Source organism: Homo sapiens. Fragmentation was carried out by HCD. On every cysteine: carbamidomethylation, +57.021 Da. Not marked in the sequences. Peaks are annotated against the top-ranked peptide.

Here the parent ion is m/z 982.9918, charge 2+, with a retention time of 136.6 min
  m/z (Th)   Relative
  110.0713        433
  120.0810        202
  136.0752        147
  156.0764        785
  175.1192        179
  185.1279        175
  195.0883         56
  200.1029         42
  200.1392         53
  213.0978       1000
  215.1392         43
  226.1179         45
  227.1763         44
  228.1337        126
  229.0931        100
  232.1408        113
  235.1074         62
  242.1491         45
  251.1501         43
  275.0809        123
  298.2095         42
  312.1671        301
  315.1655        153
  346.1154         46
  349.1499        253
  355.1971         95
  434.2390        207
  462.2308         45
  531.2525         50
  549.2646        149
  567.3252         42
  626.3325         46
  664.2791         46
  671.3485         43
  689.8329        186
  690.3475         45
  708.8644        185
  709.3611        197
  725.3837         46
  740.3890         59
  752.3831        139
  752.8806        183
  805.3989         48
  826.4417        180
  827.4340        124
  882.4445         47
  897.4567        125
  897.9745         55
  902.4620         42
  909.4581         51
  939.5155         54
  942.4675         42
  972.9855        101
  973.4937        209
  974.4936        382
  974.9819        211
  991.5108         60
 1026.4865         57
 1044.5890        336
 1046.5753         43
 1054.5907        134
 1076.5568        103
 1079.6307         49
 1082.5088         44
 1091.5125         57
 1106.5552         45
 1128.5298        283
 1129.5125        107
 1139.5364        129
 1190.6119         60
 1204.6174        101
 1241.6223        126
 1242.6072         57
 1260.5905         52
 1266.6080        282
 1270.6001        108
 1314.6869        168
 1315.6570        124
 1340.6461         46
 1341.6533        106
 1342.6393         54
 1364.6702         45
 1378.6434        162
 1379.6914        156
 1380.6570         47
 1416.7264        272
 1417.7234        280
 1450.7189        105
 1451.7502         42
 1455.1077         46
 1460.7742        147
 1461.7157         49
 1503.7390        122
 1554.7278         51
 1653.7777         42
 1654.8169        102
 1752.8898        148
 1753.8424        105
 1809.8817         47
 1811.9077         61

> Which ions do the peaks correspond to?
156.0764 is y1 +H | 213.0978 is y2 +G | 312.1671 is y3 +V | 626.3325 is y6 +TNV | 826.4417 is y8 +SL | 939.5155 is y9 +I | 1190.6119 is y11 +NH | 1416.7264 is y13 +PE | 708.8644 is y13++ | 1503.7390 is y14 +S | 752.3831 is y14++ | 909.4581 is y17++ +SNI | 235.1074 is b2 +FS | 349.1499 is b3 +N | 462.2308 is b4 +I | 549.2646 is b5 +S | 1139.5364 is b10 | 1554.7278 is b14 | 1752.8898 is b16 +VV | 1809.8817 is b17 +G | 195.0883 is y2-H2O | 531.2525 is b5-H2O | 434.2390 is a4 | 974.4936 is parent-NH3++ | 200.1392 is internal NI-CO | 215.1392 is internal LT | 228.1337 is internal NI | 251.1501 is internal HI | 315.1655 is internal SNI | 110.0713 is imm H | 120.0810 is imm F | 709.3611 is y13++ isotope | 752.8806 is y14++ isotope | 1417.7234 is y13 isotope

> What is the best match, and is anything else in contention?
FSNISPENHISLTNVVGH
P(correct): 0.99
Also possible: none in contention

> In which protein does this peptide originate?
Interferon-inducible double-stranded RNA-dependent protein kinase activator A (PRKRA, O75569), residues 192 to 209.

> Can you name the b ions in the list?
b2, b3, b4, b5, b10, b14, b16 and b17.